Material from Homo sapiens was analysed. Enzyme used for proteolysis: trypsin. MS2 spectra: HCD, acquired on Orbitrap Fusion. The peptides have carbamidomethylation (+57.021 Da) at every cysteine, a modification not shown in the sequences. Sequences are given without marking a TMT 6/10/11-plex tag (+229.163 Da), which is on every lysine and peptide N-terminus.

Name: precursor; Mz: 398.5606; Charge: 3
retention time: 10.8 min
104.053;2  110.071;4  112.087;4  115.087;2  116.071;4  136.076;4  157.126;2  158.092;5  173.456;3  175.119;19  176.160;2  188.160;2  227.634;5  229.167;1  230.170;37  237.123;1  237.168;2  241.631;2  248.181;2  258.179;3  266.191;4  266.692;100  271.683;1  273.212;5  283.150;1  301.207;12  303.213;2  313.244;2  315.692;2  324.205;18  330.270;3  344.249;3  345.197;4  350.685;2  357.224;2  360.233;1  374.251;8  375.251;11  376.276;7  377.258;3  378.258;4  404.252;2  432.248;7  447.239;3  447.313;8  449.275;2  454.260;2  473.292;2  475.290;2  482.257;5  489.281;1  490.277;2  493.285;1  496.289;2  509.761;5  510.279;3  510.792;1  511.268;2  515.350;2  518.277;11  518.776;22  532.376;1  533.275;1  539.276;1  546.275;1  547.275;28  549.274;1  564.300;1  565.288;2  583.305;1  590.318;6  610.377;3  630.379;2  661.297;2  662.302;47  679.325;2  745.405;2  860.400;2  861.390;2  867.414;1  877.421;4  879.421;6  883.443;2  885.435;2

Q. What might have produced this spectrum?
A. {"AMDDGVK": 0.90}

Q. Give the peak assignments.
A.
m/z 104.053: M immonium
m/z 230.170: tag ion
m/z 273.212: a1
m/z 301.207: b1
m/z 376.276: y1
m/z 404.252: a2
m/z 432.248: b2
m/z 547.275: b3
m/z 662.302: b4